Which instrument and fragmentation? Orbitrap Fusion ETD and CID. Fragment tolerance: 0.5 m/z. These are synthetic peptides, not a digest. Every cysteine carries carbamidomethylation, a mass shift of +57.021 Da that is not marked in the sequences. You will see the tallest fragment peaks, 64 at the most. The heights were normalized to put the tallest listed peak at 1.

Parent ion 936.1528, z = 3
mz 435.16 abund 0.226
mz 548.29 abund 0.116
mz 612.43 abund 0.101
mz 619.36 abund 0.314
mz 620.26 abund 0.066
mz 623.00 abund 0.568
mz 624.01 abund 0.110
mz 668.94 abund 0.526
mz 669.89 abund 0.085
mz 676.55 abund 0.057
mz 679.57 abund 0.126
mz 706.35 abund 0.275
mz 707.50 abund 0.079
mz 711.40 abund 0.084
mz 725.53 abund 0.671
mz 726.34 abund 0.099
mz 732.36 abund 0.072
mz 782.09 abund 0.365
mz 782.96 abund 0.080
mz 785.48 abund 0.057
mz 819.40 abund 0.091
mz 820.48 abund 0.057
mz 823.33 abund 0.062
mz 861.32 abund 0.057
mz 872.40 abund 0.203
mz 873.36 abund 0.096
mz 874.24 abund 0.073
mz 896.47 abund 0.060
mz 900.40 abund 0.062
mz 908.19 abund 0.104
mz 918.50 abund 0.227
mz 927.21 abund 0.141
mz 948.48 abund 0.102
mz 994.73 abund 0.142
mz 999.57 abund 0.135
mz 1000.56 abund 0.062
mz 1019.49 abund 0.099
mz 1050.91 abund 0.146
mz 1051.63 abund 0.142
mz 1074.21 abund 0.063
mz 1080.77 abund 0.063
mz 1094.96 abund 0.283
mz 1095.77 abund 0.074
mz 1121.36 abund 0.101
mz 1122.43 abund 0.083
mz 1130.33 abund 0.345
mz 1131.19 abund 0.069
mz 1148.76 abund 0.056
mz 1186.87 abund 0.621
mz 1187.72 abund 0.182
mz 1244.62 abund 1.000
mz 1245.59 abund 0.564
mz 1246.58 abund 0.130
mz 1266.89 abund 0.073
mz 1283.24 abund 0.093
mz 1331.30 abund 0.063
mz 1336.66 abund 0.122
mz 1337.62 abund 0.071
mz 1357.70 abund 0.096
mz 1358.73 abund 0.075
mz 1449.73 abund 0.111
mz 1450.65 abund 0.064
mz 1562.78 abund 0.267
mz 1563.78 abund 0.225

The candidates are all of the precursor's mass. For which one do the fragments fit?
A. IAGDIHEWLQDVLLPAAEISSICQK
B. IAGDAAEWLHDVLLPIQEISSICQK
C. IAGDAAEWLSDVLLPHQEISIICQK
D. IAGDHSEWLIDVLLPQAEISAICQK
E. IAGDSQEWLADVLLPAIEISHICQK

D, i.e. IAGDHSEWLIDVLLPQAEISAICQK. How many b and y ions does each candidate match? 6 for A, 8 for B, 9 for C, 27 for D and 7 for E.

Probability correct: 99%
Labelled peaks: 435.16 y3, 548.29 y4, 619.36 y5, 620.26 y5 13C, 623.00 y11^2, 668.94 b12^2, 679.57 y12^2, 706.35 y6, 707.50 y6 13C, 725.53 b13^2, 782.09 b14^2, 785.48 y14^2, 819.40 y7, 820.48 y7 13C, 896.47 b8, 948.48 y8, 994.73 b18^2, 1019.49 y9, 1050.91 b19^2, 1094.96 b20^2, 1130.33 b21^2, 1186.87 b22^2, 1244.62 y11, 1245.59 y11 13C, 1266.89 b23^2, 1283.24 y22^2, 1336.66 b12, 1337.62 b12 13C, 1357.70 y12, 1358.73 y12 13C, 1449.73 b13, 1450.65 b13 13C, 1562.78 b14, 1563.78 b14 13C